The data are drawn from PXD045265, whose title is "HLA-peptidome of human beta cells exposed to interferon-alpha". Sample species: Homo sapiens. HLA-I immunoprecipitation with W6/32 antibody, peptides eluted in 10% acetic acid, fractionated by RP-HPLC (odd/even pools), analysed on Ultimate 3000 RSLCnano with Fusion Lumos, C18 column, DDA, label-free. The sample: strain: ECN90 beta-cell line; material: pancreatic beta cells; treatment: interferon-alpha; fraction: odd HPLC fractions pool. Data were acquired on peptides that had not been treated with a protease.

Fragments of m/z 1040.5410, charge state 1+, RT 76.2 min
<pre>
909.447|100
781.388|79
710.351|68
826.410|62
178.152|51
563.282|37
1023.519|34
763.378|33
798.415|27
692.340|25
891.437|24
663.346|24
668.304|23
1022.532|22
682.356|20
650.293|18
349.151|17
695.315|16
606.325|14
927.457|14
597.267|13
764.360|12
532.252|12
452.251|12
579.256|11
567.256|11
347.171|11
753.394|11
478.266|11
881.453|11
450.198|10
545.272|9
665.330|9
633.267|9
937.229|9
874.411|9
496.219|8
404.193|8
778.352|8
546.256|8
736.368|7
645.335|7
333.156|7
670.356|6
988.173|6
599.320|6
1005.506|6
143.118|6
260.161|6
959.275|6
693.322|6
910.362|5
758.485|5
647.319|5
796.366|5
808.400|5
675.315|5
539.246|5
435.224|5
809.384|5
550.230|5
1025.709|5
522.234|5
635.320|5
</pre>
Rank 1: ITYGQFAQL [99%]
Calculated mass: 1039.5338 Da; Precursor mass error: -0.1 ppm; Matched intensity: 67%; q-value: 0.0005; From protein: 1-phosphatidylinositol 4,5-bisphosphate phosphodiesterase gamma-1 (PLCG1, P19174); Location: 208-216; Taxon: Homo sapiens; Observed mass: 1039.534 Da; Stretches of unproven order: none
Interpreted peaks:
260.16 → y2
478.27 → y4
606.33 → y5
663.35 → y6
826.41 → y7
927.46 → y8
435.22 → b4
563.28 → b5
710.35 → b6
781.39 → b7
909.45 → b8
809.38 → y7-NH3
545.27 → b5-H2O
546.26 → b5-NH3
692.34 → b6-H2O
693.32 → b6-NH3
763.38 → b7-H2O
764.36 → b7-NH3
891.44 → b8-H2O
682.36 → a6
753.39 → a7
881.45 → a8
1022.53 → p-H2O
1023.52 → p-NH3
333.16 → internal GQF
347.17 → internal QFA
349.15 → internal YGQ
404.19 → internal GQFA
450.20 → internal TYGQ
496.22 → internal YGQF